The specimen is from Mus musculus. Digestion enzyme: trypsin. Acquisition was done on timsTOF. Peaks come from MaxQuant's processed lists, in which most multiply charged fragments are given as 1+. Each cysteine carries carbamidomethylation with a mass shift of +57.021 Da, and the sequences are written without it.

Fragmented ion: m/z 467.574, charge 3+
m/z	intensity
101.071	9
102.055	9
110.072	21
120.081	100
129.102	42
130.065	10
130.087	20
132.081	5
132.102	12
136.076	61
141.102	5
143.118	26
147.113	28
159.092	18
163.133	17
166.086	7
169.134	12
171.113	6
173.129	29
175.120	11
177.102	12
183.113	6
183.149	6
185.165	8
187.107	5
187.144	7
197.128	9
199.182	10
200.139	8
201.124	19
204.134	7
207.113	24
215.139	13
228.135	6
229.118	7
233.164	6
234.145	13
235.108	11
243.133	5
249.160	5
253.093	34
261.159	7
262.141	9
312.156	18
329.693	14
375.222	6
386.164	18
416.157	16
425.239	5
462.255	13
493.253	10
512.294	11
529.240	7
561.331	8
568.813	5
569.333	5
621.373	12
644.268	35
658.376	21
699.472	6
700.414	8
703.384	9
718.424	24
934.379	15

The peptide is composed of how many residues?
It has 12 residues.

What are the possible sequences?
DHYLDVPVDLSK - 99%

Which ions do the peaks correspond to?
* 147.113 = y1
* 234.145 = y2
* 462.255 = y4
* 561.331 = y5
* 658.376 = y6
* 329.693 = y6²⁺
* 253.093 = b2
* 416.157 = b3
* 529.240 = b4
* 644.268 = b5
* 129.102 = y1-H2O
* 130.087 = y1-NH3
* 312.156 = internal-DVP
* 425.239 = internal-LDVP
* 110.072 = imm H
* 136.076 = imm Y